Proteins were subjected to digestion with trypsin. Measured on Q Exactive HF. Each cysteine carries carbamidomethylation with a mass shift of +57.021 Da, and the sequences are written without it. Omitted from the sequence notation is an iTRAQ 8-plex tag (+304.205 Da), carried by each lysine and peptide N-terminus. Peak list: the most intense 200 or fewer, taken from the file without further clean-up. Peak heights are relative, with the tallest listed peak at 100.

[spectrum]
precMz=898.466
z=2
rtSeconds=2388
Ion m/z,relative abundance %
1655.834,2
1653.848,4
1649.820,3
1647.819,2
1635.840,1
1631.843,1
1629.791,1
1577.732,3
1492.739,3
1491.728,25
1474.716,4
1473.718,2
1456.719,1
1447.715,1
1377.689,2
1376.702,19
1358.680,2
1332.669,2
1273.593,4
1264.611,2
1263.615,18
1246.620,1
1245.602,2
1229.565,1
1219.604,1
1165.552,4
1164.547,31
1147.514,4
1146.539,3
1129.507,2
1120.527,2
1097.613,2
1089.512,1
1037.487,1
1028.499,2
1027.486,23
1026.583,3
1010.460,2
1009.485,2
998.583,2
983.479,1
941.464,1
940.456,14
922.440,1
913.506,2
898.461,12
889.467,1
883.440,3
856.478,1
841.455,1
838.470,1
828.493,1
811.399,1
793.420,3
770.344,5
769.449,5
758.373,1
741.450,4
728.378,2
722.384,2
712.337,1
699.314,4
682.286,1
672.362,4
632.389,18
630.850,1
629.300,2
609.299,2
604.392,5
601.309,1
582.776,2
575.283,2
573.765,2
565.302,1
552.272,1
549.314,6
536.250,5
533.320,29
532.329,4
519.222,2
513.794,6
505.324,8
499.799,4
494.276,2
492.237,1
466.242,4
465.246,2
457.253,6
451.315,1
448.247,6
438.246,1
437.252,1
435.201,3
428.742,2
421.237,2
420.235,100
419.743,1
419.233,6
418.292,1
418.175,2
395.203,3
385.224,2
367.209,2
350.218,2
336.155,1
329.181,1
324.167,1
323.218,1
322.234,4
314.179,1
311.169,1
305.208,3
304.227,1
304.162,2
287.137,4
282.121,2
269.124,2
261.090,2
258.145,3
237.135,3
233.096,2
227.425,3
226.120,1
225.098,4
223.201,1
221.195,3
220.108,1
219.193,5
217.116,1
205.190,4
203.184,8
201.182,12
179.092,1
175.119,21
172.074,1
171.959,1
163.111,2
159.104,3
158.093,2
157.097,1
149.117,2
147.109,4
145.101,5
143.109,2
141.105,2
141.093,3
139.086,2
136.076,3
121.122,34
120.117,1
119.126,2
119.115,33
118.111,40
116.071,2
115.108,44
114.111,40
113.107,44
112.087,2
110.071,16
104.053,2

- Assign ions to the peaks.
  104.053 immonium M; 110.071 immonium H; 112.087 immonium R-NH3; 113.107 tag reporter; 114.111 tag reporter; 115.108 tag reporter; 118.111 tag reporter; 119.115 tag reporter; 120.117 tag reporter; 121.122 tag reporter; 136.076 immonium Y; 158.093 y1-NH3; 175.119 y1; 225.098 int. HS; 233.096 int. TM; 237.135 int. VH; 258.145 int. SGL; 261.090 int. ME; 282.121 int. HSG; 287.137 y2-NH3; 304.162 y2; 324.167 int. VHS; 329.181 int. SGLA; 336.155 int. AYT; 350.218 int. IVH; 395.203 int. HSGL; 418.175 y3-NH3; 420.235 b1; 421.237 b1 isotope; 435.201 y3; 437.252 int. IVHS; 448.247 b6-H2O++; 457.253 b6++; 505.324 a2; 513.794 b7++; 519.222 y4-NH3; 533.320 b2; 536.250 y4; 549.314 b8++; 573.765 y10-H2O++; 582.776 y10++; 604.392 a3; 630.850 b9++; 632.389 b3; 672.362 b10-H2O++; 682.286 y5-NH3; 699.314 y5; 741.450 a4; 769.449 b4; 770.344 y6; 811.399 b12++; 838.470 b5-H2O; 856.478 b5; 883.440 y7; 889.467 precursor-H2O++; 898.461 precursor++; 913.506 b6; 922.440 y8-H2O; 940.456 y8; 941.464 y8 isotope; 1009.485 y9-H2O; 1010.460 y9-NH3; 1026.583 b7; 1027.486 y9; 1097.613 b8; 1146.539 y10-H2O; 1147.514 y10-NH3; 1164.547 y10; 1165.552 y10 isotope; 1245.602 y11-H2O; 1263.615 y11; 1264.611 y11 isotope; 1358.680 y12-H2O; 1376.702 y12

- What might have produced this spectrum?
  - DIVHSGLAYTMER (confident)

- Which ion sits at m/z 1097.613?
  Ion b8 is the peak at m/z 1097.613: the first 8 residues (DIVHSGLA), charge 1+.

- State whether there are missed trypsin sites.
  Zero.